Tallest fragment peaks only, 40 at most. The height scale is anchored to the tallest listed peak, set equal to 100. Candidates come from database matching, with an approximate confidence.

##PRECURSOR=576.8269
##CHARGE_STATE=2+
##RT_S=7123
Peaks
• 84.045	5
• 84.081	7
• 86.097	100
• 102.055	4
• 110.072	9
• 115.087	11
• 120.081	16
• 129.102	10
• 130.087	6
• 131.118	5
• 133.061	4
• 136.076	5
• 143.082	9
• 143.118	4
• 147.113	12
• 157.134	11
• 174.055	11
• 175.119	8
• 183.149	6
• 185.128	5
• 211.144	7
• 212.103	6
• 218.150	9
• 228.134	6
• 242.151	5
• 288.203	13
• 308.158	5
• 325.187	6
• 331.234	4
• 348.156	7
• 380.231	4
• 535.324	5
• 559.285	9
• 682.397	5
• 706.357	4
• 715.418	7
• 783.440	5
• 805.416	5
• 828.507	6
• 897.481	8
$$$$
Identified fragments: y1 +K = 147.113 | y2 +A = 218.150 | y3 +I = 331.234 | y5 +GF = 535.324 | y6 +F = 682.397 | y7 +T = 783.440 | y8 +N = 897.481 | b2 +AA = 143.082 | y1-H2O = 129.102 | y1-NH3 = 130.087 | a2 = 115.087 | int AI-CO = 157.134 | int AI = 185.128 | int IN = 228.134 | immonium K-NH3 = 84.081 | immonium L/I = 86.097 | immonium F = 120.081
Match: AAINTFGFIAK
Certainty: 99%
Other contenders: none found
Formula: C55H85N13O14 | Calculated monoisotopic mass: 1151.6339 Da | Matched intensity: 61% | Cleavages seen: 8 of 10 | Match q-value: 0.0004 | Source protein: Splicing factor 3B subunit 1 domain-containing protein (sftb-1, G5EEQ8) | Residues: 1094-1104 | Order not shown by the fragments: G7-F8

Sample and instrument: The study's record names Caenorhabditis elegans and Homo sapiens. The peptides result from digestion with trypsin. Instrument used: Q Exactive HF. Fragmentation used: HCD.